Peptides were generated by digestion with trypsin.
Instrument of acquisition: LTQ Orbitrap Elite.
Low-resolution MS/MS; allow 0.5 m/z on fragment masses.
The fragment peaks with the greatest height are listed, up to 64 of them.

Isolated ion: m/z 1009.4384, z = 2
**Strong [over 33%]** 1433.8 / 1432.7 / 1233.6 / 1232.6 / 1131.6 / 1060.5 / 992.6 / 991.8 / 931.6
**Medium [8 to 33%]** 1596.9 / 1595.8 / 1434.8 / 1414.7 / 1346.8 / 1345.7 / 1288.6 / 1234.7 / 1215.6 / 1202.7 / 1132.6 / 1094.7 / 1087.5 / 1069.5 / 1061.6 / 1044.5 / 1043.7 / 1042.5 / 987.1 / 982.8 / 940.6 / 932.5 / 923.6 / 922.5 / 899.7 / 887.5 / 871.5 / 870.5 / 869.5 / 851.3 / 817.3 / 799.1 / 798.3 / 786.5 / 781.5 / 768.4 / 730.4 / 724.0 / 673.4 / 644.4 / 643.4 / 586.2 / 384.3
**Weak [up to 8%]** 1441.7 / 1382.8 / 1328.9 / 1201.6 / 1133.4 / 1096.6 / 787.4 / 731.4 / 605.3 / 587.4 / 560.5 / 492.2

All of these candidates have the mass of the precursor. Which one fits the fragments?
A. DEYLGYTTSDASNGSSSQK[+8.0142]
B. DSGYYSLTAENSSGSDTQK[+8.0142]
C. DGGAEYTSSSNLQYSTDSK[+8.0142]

Answer: B

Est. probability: 99%
Annotation:
| m/z | ion |
|---|---|
| 1232.6 | y12 |
| 1060.5 | y10 |
| 1131.6 | y11 |
| 931.6 | y9 |
| 1433.8 | y14 iso1 |
| 1432.7 | y14 |
| 1233.6 | y12 iso1 |
| 817.3 | y8 |
| 1132.6 | y11 iso1 |
| 887.5 | b8 |
| 1061.6 | y10 iso1 |
| 730.4 | y7 |
| 1345.7 | y13 |
| 1087.5 | b10 |
| 586.2 | b5 or y5 |
| 786.5 | b7 |
| 643.4 | y6 |
| 869.5 | b8-H2O |
| 899.7 | y17-H2O(2+) |
| 932.5 | y9 iso1 |
| 1595.8 | y15 |
| 1596.9 | y15 iso1 |
| 768.4 | b7-H2O |
| 1414.7 | b14-H2O or y14-H2O |
| 1288.6 | b12 |
| 384.3 | y3 |
| 1042.5 | y10-H2O |
| 1215.6 | y12-NH3 |
| 673.4 | b6 |
| 644.4 | y6 iso1 |
| 1069.5 | b10-H2O |
| 1346.8 | y13 iso1 |
| 1201.6 | b11 |
| 787.4 | b7 iso1 |
| 1328.9 | y13-NH3 |
| 731.4 | y7 iso1 |